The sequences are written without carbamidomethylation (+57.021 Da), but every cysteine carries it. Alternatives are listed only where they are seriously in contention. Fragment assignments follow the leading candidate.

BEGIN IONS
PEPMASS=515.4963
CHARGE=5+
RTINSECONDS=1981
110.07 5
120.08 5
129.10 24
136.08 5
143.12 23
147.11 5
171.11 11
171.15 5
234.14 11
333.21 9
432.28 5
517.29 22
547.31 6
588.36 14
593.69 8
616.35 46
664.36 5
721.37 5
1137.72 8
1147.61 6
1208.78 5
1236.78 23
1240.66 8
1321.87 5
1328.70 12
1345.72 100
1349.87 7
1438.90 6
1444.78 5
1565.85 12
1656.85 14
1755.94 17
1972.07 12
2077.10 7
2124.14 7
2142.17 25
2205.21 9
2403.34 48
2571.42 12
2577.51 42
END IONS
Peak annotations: y22 (2403.34); b20 (2142.17); y1-H2O (129.10); a2 (143.12); y2 (234.14); b2 (171.11); y3 (333.21); y20 (2205.21); y19 (2077.10); y5 (547.31); y1 (147.11); y7 (721.37); y4 (432.28)
Peptide call: AVVVKKIETRDGKLVSESSDVVSK
How sure: 90%
Also possible: -
Elemental formula: C111H197N31O38
Monoisotopic mass: 2572.4436 Da
Bonds covered: 9 of 23
Protein: Keratin, type II cytoskeletal 8 (Krt8, P11679)
Location: 467-490
Observed mass: 2572.445 Da

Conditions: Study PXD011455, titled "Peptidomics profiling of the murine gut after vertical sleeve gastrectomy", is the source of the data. Source organism: Mus musculus. Recorded for this sample: extract: 80% acetonitrile supernatant, HLB solid phase extraction, reduced and alkylated peptides. There was no protease digestion in this experiment. The experiment used Q Exactive as its mass spectrometer.